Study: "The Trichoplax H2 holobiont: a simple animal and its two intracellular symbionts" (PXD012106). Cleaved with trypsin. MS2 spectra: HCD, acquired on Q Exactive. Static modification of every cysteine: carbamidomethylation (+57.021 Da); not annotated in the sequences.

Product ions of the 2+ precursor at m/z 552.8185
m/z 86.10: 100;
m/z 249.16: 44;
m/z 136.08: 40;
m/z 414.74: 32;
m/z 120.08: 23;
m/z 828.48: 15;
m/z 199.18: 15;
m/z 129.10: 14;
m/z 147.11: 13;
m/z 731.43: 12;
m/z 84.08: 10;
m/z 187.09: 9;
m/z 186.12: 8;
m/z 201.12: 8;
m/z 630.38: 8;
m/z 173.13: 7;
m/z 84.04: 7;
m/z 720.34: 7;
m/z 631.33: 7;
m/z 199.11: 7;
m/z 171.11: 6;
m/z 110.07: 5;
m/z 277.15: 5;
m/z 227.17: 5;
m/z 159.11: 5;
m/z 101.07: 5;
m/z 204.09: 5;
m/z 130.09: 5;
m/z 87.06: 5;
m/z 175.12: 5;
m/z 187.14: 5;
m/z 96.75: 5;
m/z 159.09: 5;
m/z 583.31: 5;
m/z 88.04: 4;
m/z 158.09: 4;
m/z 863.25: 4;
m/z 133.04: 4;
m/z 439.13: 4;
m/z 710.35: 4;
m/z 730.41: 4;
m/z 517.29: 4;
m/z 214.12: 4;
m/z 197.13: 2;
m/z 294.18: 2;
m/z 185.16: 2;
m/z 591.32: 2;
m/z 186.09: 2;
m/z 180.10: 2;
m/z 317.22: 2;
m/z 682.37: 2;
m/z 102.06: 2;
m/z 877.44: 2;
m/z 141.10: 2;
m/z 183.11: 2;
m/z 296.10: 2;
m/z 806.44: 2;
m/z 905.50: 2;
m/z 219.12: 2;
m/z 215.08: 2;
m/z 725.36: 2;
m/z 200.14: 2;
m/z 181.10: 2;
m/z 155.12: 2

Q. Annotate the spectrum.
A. y1 +K 147.11, y3 +AV 317.22, y5 +AE 517.29, y6 +L 630.38, y7 +T 731.43, y8 +P 828.48, y8(2+) 414.74, b2 +YI 277.15, y1-18 129.10, y1-17 130.09, a2 249.16, internal AV 171.11, internal PT-18 181.10, internal PT 199.11, internal PTLAEA 583.31, immonium E-18 84.04, immonium K-17 84.08, immonium L/I 86.10, immonium E 102.06, immonium Y 136.08

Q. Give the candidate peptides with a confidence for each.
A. YIPTLAEAVK, high, 99%